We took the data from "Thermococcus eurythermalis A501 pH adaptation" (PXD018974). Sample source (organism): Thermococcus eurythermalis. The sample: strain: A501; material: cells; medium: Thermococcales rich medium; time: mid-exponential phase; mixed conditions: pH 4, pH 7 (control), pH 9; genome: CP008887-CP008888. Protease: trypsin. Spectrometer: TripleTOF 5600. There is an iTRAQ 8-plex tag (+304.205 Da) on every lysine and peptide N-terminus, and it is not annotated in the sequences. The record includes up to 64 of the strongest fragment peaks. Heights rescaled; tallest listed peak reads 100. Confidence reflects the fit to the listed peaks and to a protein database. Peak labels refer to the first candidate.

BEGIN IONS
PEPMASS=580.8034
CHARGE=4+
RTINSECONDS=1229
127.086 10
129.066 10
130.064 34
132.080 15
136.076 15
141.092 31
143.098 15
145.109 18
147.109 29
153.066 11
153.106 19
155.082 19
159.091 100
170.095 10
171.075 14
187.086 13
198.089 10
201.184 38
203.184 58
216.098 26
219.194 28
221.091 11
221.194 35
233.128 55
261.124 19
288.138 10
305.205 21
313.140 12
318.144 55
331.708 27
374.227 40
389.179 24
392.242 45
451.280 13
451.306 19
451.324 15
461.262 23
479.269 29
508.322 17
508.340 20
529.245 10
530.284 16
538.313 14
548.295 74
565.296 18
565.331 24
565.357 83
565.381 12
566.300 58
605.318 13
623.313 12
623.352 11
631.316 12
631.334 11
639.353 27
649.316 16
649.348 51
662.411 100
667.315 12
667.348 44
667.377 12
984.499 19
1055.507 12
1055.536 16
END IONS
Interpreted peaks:
- 127.086: int PG-CO
- 129.066: int GA
- 136.076: imm Y
- 155.082: int PG
- 159.091: imm W
- 198.089: int TN-H2O
- 216.098: int TN
- 221.091: int YG
- 233.128: int PY-CO
- 261.124: int PY
- 305.205: intact tag
- 318.144: int PYG
- 331.708: y4++
- 389.179: int WTT
- 392.242: b1
- 451.280: a2
- 451.324: y1
- 461.262: b2-H2O
- 479.269: b2
- 508.340: y2
- 538.313: a3
- 548.295: b3-H2O
- 565.357: y3
- 566.300: b3
- 639.353: a4
- 649.348: b4-H2O
- 662.411: y4
- 667.348: b4
- 984.499: b7
- 1055.536: b8
Match: SSSTPYGAWTTNTPGGK
Match probability: 0.99
Modifications: only the fixed ones; Elemental formula: C88[13C]14H158N26[15N]2O33; Calculated mass: 2319.1956 Da; Precursor error: -4.8 ppm; Bonds covered: 10 of 16; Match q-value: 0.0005; Taxon: Thermococcus eurythermalis; Observed mass: 2319.184 Da